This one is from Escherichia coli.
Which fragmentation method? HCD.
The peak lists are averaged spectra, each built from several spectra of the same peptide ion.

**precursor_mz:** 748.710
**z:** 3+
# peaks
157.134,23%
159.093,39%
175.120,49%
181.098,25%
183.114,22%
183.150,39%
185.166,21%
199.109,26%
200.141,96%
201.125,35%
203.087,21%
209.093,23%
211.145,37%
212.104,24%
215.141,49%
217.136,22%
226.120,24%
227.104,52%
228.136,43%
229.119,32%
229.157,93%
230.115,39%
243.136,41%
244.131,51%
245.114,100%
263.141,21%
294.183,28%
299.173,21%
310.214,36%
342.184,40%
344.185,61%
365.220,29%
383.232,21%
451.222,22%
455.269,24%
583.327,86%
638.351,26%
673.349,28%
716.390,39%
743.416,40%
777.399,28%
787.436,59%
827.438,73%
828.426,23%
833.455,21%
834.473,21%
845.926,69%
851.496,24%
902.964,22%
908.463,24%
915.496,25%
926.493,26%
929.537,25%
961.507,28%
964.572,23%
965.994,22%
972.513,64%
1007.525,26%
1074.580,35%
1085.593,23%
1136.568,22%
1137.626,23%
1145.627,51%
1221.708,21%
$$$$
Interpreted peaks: 175.120 is y_1 +R, 294.183 is y_5 2+, 716.390 is y_6 +E, 787.436 is y_7 +A, 915.496 is y_8 +Q, 972.513 is y_9 +G, 1085.593 is y_10 +L, 203.087 is b_2 +MA, 159.093 is immonium W
Suggested sequence: MALWFFEYALGQAEDIAIR - 90%
PTMs: none | Theoretical neutral mass: 2243.1085 Da | Bonds covered: 8 of 18 | Source protein: Constitutive lysine decarboxylase (ldcC, P52095) | Protein positions: 98-116